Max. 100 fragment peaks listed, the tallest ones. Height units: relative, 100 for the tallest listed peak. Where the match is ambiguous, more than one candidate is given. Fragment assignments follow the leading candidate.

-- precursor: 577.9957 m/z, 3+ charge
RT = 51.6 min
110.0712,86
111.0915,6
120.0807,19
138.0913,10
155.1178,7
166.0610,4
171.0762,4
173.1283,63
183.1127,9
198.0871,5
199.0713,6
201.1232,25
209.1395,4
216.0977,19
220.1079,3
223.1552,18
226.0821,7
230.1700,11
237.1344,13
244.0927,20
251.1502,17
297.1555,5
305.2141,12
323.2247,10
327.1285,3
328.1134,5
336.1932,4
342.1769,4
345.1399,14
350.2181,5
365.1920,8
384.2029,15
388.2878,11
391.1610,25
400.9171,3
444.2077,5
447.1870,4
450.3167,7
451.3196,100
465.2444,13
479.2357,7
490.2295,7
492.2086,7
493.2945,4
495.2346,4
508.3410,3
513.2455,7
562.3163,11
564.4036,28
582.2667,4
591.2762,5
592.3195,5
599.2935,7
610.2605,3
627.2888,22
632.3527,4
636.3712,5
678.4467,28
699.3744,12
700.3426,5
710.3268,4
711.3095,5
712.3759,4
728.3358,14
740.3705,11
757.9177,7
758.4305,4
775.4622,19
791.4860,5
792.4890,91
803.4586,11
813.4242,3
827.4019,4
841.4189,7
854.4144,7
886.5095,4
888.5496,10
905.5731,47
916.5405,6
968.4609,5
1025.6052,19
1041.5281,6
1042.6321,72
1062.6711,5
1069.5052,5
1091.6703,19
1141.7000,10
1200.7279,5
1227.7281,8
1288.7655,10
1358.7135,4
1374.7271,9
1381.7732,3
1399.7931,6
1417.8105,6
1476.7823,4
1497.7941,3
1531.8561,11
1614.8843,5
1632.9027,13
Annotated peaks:
immonium H	110.0712
immonium F	120.0807
a2	173.1283
b2-H2O	183.1127
int. TN-H2O	198.0871
b2	201.1232
int. VH-CO	209.1395
int. TN	216.0977
int. HI-CO	223.1552
int. NE-H2O	226.0821
int. VH	237.1344
int. NE	244.0927
int. HI	251.1502
b3-H2O	297.1555
cleaved tag	305.2141
int. TNE-H2O	327.1285
int. INN	342.1769
int. TNE	345.1399
int. VHI	350.2181
int. HIN	365.1920
int. FVH	384.2029
int. NEF	391.1610
b4	444.2077
y1	451.3196
int. HINN	479.2357
int. NEFV	490.2295
int. TNEF	492.2086
int. EFVH	513.2455
y2	564.4036
b5	591.2762
y8-NH3^2	636.3712
y3	678.4467
y10-NH3^2	757.9177
y4-NH3	775.4622
y4	792.4890
b7	827.4019
y5-NH3	888.5496
y5	905.5731
y6-NH3	1025.6052
y6	1042.6321
y7	1141.7000
y8	1288.7655
y9-H2O	1399.7931
y9	1417.8105
y10	1531.8561
y11-H2O	1614.8843
y11	1632.9027
Proposed peptide: VTNEFVHINNLK(tmtpro) (prob. 0.99)
PTMs: a TMTpro tag on K12 | Calculated monoisotopic mass: 1730.9640 Da | Precursor mass error: +0.7 ppm | Explained intensity: 72% | Bonds covered: 11 of 11 | Protein's organism: Rattus norvegicus | Observed mass: 1730.965 Da | Residues the ladder does not order: none

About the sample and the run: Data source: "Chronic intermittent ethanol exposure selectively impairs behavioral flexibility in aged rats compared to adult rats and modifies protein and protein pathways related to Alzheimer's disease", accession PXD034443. The sample was sourced from Rattus norvegicus. Experimental condition: material: hippocampus; time: young adult (8 weeks old at start); tmt mix: ethanol gavage and water gavage rats; fraction: 24. Proteins were digested with trypsin. Instrument: Q Exactive HF.